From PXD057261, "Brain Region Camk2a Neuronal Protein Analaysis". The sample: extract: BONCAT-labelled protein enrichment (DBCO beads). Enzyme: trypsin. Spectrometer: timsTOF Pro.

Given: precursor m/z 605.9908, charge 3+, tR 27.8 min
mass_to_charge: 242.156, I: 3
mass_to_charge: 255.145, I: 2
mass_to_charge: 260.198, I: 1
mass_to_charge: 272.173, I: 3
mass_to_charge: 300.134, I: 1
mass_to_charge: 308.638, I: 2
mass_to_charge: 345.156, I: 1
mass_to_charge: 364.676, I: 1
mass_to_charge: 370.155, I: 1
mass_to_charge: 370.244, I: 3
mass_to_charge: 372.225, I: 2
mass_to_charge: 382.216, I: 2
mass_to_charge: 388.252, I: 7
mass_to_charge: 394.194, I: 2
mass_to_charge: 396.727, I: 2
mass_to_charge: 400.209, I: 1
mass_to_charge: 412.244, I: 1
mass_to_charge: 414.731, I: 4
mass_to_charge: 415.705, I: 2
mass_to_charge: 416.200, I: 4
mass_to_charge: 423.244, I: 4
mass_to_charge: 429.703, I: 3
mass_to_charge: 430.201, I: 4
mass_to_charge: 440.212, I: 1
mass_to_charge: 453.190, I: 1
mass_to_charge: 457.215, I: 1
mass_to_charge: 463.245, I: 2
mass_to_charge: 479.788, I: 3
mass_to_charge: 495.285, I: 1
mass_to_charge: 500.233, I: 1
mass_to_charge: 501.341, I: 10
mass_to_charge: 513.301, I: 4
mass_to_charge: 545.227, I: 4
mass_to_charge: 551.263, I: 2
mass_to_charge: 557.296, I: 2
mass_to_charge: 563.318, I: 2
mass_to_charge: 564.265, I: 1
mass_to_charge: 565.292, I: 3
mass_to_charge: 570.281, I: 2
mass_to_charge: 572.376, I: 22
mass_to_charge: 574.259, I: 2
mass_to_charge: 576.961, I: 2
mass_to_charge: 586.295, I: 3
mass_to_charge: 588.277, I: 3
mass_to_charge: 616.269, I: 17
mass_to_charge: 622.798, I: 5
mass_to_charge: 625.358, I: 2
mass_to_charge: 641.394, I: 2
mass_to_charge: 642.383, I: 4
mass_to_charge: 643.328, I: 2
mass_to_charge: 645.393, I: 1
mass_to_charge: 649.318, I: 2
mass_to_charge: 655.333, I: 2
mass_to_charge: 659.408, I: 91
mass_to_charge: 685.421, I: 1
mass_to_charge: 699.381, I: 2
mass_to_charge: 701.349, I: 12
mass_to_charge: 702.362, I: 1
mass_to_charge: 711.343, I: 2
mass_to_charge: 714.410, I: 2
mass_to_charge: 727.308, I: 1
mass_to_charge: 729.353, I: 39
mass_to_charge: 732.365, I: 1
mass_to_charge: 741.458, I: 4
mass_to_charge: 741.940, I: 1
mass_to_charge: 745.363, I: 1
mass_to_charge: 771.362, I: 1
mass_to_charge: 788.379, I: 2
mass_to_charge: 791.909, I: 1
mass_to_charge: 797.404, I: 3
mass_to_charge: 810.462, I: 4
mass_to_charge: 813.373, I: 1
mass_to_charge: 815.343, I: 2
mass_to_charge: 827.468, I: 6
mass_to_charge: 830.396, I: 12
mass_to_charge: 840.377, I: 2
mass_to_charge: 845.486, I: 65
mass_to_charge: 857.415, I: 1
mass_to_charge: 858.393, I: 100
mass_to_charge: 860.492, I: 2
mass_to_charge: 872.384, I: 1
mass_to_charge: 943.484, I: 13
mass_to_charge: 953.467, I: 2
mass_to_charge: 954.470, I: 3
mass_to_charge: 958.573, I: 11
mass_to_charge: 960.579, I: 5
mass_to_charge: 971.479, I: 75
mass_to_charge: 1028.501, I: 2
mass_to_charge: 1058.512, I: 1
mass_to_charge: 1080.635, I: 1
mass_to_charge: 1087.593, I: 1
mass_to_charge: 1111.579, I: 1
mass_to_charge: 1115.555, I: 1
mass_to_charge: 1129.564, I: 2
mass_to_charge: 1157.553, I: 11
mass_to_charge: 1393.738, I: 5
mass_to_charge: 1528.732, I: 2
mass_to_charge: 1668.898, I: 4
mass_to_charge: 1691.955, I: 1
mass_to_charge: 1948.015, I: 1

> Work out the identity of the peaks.
260.198,y2
308.638,b6^2
345.156,int. WSA
370.244,y3-H2O
388.252,y3
414.731,y7-NH3^2
423.244,y7^2
429.703,b8^2
479.788,y8^2
501.341,y4
545.227,b5
570.281,b10-H2O^2
572.376,y5
588.277,a6
616.269,b6
622.798,b11^2
641.394,y6-H2O
642.383,y6-NH3
649.318,b12-H2O^2
659.408,y6
711.343,b7-H2O
729.353,b7
827.468,y7-H2O
830.396,a8
840.377,b8-H2O
845.486,y7
858.393,b8
943.484,a9
953.467,b9-H2O
958.573,y8
971.479,b9
1129.564,a10
1157.553,b10

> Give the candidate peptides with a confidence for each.
SGDREALELWSALQLK
Chance of being right: 99%
Next best: none close

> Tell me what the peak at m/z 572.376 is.
mz=572.376; ion=y5; description=the last 5 residues (ALQLK), charge 1+